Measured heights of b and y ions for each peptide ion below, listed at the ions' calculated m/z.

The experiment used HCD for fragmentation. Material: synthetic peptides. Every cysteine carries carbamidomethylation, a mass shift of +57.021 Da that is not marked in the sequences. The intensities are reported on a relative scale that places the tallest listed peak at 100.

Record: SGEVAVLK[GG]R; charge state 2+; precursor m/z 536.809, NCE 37
m/z 145.061 | rel 23 | id b2 / m/z 175.119 | rel 15 | id y1 / m/z 274.103 | rel 56 | id b3 / m/z 315.208 | rel 1 | id y4++ / m/z 373.172 | rel 6 | id b4
m/z 417.257 | rel 12 | id y2 / m/z 444.209 | rel 6 | id b5 / m/z 530.341 | rel 37 | id y3 / m/z 629.409 | rel 47 | id y4 / m/z 700.446 | rel 100 | id y5
m/z 799.515 | rel 29 | id y6 / m/z 928.557 | rel 3 | id y7

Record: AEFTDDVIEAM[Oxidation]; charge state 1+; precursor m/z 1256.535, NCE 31
m/z 166.053 | rel 41 | id y1 / m/z 201.087 | rel 47 | id b2 / m/z 237.090 | rel 81 | id y2 / m/z 366.133 | rel 14 | id y3 / m/z 449.203 | rel 30 | id b4
m/z 564.230 | rel 27 | id b5 / m/z 679.257 | rel 100 | id b6 / m/z 778.325 | rel 98 | id b7 / m/z 891.409 | rel 19 | id b8 / m/z 1020.452 | rel 9 | id b9

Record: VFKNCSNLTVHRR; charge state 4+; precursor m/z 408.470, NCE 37
m/z 175.119 | rel 59 | id y1 / m/z 234.643 | rel 4 | id y3++ / m/z 284.177 | rel 7 | id y4++ / m/z 334.701 | rel 23 | id y5++ / m/z 391.243 | rel 25 | id y6++
m/z 448.265 | rel 13 | id y7++ / m/z 468.279 | rel 11 | id y3 / m/z 491.781 | rel 44 | id y8++ / m/z 567.347 | rel 4 | id y4 / m/z 571.796 | rel 100 | id y9++
m/z 668.395 | rel 5 | id y5

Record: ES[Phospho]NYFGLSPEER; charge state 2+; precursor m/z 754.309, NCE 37
m/z 175.119 | rel 21 | id y1 / m/z 304.162 | rel 21 | id y2 / m/z 433.204 | rel 2 | id y3 / m/z 530.257 | rel 34 | id y4 / m/z 617.289 | rel 53 | id y5
m/z 730.373 | rel 14 | id y6 / m/z 787.394 | rel 100 | id y7 / m/z 934.463 | rel 67 | id y8 / m/z 1097.526 | rel 8 | id y9

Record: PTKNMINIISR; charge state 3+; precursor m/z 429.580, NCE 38
m/z 175.119 | rel 59 | id y1 / m/z 199.108 | rel 9 | id b2 / m/z 262.151 | rel 47 | id y2 / m/z 286.647 | rel 3 | id b5++ / m/z 327.203 | rel 8 | id b3
m/z 375.235 | rel 90 | id y3 / m/z 441.246 | rel 19 | id b4 / m/z 488.319 | rel 49 | id y4 / m/z 572.286 | rel 19 | id b5 / m/z 602.362 | rel 100 | id y5
m/z 685.370 | rel 4 | id b6 / m/z 715.446 | rel 11 | id y6 / m/z 799.413 | rel 3 | id b7 / m/z 846.487 | rel 7 | id y7 / m/z 960.530 | rel 14 | id y8

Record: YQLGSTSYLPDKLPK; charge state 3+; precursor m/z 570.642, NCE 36
m/z 147.113 | rel 13 | id y1 / m/z 244.166 | rel 81 | id y2 / m/z 292.129 | rel 67 | id b2 / m/z 349.216 | rel 22 | id y6++ / m/z 357.250 | rel 15 | id y3
m/z 405.213 | rel 5 | id b3 / m/z 405.758 | rel 3 | id y7++ / m/z 462.235 | rel 3 | id b4 / m/z 485.345 | rel 21 | id y4 / m/z 530.805 | rel 4 | id y9++
m/z 549.267 | rel 1 | id b5 / m/z 581.329 | rel 5 | id y10++ / m/z 600.372 | rel 8 | id y5 / m/z 624.845 | rel 3 | id y11++ / m/z 653.356 | rel 7 | id y12++
m/z 697.424 | rel 100 | id y6 / m/z 709.898 | rel 4 | id y13++ / m/z 737.346 | rel 2 | id b7 / m/z 810.508 | rel 20 | id y7 / m/z 973.572 | rel 11 | id y8
m/z 1060.604 | rel 12 | id y9 / m/z 1161.651 | rel 3 | id y10 / m/z 1305.705 | rel 3 | id y12

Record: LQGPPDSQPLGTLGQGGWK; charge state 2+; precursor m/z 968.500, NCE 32
m/z 147.113 | rel 5 | id y1 / m/z 242.150 | rel 10 | id b2 / m/z 299.171 | rel 8 | id b3 / m/z 333.192 | rel 7 | id y2 / m/z 390.214 | rel 4 | id y3
m/z 447.235 | rel 16 | id y4 / m/z 557.306 | rel 1 | id y11++ / m/z 575.294 | rel 5 | id y5 / m/z 608.304 | rel 2 | id b6 / m/z 632.315 | rel 27 | id y6
m/z 695.336 | rel 4 | id b7 / m/z 745.399 | rel 13 | id y7 / m/z 770.891 | rel 5 | id y15++ / m/z 819.418 | rel 56 | id y16++ / m/z 823.394 | rel 4 | id b8
m/z 846.447 | rel 8 | id y8 / m/z 847.928 | rel 13 | id y17++ / m/z 903.468 | rel 31 | id y9 / m/z 1016.552 | rel 7 | id y10 / m/z 1113.605 | rel 100 | id y11
m/z 1241.664 | rel 3 | id y12 / m/z 1328.696 | rel 12 | id y13 / m/z 1443.723 | rel 5 | id y14 / m/z 1540.775 | rel 20 | id y15 / m/z 1694.850 | rel 7 | id y17

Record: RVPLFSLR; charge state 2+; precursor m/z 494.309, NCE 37
m/z 175.119 | rel 69 | id y1 / m/z 256.177 | rel 18 | id b2 / m/z 288.203 | rel 5 | id y2 / m/z 350.711 | rel 2 | id b6++ / m/z 366.724 | rel 10 | id y6++
m/z 375.235 | rel 7 | id y3 / m/z 466.314 | rel 27 | id b4 / m/z 522.303 | rel 19 | id y4 / m/z 613.382 | rel 21 | id b5 / m/z 635.388 | rel 12 | id y5
m/z 700.414 | rel 30 | id b6 / m/z 732.440 | rel 100 | id y6 / m/z 813.498 | rel 13 | id b7 / m/z 831.509 | rel 31 | id y7

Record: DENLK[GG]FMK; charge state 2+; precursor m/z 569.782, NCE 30
m/z 147.113 | rel 81 | id y1 / m/z 245.077 | rel 60 | id b2 / m/z 278.153 | rel 24 | id y2 / m/z 359.120 | rel 52 | id b3 / m/z 425.222 | rel 65 | id y3
m/z 447.747 | rel 11 | id y6++ / m/z 472.204 | rel 11 | id b4 / m/z 512.268 | rel 47 | id y7++ / m/z 667.360 | rel 100 | id y4 / m/z 780.444 | rel 42 | id y5
m/z 861.410 | rel 7 | id b6 / m/z 894.487 | rel 93 | id y6

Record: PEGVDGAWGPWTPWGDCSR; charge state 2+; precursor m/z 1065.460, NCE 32
m/z 175.119 | rel 5 | id y1 / m/z 227.103 | rel 22 | id b2 / m/z 262.151 | rel 3 | id y2 / m/z 284.124 | rel 31 | id b3 / m/z 383.193 | rel 24 | id b4
m/z 422.182 | rel 27 | id y3 / m/z 498.219 | rel 41 | id b5 / m/z 537.209 | rel 8 | id y4 / m/z 555.241 | rel 4 | id b6 / m/z 594.230 | rel 19 | id y5
m/z 626.278 | rel 19 | id b7 / m/z 780.309 | rel 6 | id y6 / m/z 812.357 | rel 14 | id b8 / m/z 869.379 | rel 11 | id b9 / m/z 877.362 | rel 100 | id y7
m/z 966.432 | rel 2 | id b10 / m/z 978.410 | rel 21 | id y8 / m/z 1152.511 | rel 3 | id b11 / m/z 1164.489 | rel 4 | id y9 / m/z 1253.559 | rel 6 | id b12
m/z 1261.542 | rel 34 | id y10 / m/z 1318.563 | rel 50 | id y11 / m/z 1504.643 | rel 16 | id y12 / m/z 1575.680 | rel 2 | id y13 / m/z 1632.701 | rel 5 | id y14
m/z 1747.728 | rel 2 | id y15